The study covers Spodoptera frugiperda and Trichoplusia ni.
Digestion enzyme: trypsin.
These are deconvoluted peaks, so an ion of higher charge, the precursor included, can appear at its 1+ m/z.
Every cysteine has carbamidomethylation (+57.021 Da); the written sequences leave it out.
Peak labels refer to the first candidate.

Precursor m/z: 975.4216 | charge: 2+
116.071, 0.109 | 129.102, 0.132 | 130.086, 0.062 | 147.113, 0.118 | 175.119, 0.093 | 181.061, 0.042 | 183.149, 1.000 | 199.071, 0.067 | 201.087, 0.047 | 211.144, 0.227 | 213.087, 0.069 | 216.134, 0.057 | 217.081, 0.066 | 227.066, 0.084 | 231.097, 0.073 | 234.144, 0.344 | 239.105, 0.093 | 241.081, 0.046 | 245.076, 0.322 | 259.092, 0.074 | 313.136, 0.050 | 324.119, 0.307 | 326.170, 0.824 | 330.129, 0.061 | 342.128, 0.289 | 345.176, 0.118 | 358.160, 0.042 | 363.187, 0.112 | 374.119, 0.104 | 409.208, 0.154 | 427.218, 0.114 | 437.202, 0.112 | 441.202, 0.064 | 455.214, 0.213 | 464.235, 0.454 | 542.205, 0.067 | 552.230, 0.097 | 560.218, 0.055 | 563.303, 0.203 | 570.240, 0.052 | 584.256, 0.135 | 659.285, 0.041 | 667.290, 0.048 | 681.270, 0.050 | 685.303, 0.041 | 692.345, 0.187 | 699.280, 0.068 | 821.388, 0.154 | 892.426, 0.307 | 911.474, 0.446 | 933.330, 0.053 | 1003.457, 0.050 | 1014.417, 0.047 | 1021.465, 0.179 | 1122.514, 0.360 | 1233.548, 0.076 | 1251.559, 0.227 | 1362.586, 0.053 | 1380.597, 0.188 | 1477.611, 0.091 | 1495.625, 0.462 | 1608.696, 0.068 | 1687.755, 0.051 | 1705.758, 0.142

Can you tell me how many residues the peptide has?
The peptide has 17 residues.

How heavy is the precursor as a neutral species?
M = (m/z − 1.00728) × 2 = 1948.829 Da.

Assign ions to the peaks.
{"129.102": "y1-H2O", "130.086": "y1-NH3", "147.113": "y1", "183.149": "PI-CO internal", "201.087": "EA internal", "211.144": "PI internal", "213.087": "DP internal", "216.134": "y2-H2O", "217.081": "a2", "227.066": "b2-H2O", "231.097": "ET internal", "234.144": "y2", "241.081": "EE-H2O internal", "245.076": "b2", "259.092": "EE internal", "324.119": "b3-H2O", "326.170": "DPI internal", "330.129": "EAE internal", "342.128": "b3", "345.176": "y3-H2O", "358.160": "IDE internal", "363.187": "y3", "374.119": "DEE internal", "427.218": "a4", "437.202": "b4-H2O", "455.214": "b4", "464.235": "y4", "552.230": "b5-H2O", "563.303": "y5", "570.240": "b5", "584.256": "PIDEE internal", "681.270": "b6-H2O", "685.303": "PIDEET internal", "692.345": "y6", "699.280": "b6", "821.388": "y7", "892.426": "y8", "1003.457": "y9-H2O", "1021.465": "y9", "1122.514": "y10", "1233.548": "y11-H2O", "1251.559": "y11", "1362.586": "y12-H2O", "1380.597": "y12", "1477.611": "y13-H2O", "1495.625": "y13", "1608.696": "y14", "1687.755": "y15-H2O", "1705.758": "y15"}

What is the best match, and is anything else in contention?
EDPIDEETEAEEVTESK (prob. 99%)

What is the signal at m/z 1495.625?
The peak at m/z 1495.625 is the ion y13, which here means the last 13 residues (DEETEAEEVTESK), charge 1+.